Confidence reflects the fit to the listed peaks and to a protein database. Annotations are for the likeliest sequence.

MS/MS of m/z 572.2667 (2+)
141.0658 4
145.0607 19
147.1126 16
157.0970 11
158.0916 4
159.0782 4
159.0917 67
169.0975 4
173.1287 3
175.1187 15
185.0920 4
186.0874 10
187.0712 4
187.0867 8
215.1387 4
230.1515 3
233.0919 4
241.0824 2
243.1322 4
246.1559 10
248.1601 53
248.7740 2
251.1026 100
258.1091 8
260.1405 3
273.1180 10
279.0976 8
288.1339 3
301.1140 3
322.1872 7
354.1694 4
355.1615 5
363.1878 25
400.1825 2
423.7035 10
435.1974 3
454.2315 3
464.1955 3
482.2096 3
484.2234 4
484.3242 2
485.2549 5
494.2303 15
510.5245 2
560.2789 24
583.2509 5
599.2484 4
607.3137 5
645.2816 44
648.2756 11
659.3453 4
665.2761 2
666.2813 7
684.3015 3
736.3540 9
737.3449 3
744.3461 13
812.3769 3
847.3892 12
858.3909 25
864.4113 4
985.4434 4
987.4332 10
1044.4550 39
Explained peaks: {"175.12": "y1 +R", "322.19": "y2 +F", "485.25": "y3 +Y", "645.28": "y4 +C(cam)", "744.35": "y5 +V", "858.39": "y6 +N", "987.43": "y7 +E", "1044.46": "y8 +G", "157.10": "b2 +VG", "400.18": "b4 +EN", "158.09": "y1-NH3", "301.11": "internal GEN"}
Leading candidate: VGENVC(cam)YFR, probability 99%
Modifications: carbamidomethylation on C6
Monoisotopic mass: 1142.5179 Da
Mass error: +0.8 ppm
Share of listed intensity explained: 25%
Cleavages seen: 8 of 8
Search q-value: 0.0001
Measured neutral mass: 1142.519 Da
Order not shown by the fragments: none

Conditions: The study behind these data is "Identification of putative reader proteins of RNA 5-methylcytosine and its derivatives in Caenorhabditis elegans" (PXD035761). Sample from Caenorhabditis elegans. Conditions of this sample: material: whole worm lysate, RNA bait pulldown; time: gravid adult; medium: NGM plates with E. coli HB101. Protein digestion was performed with trypsin. The measurements were made on Q Exactive. Processing: isotope clusters collapsed and converted to charge 1; other peaks left as measured.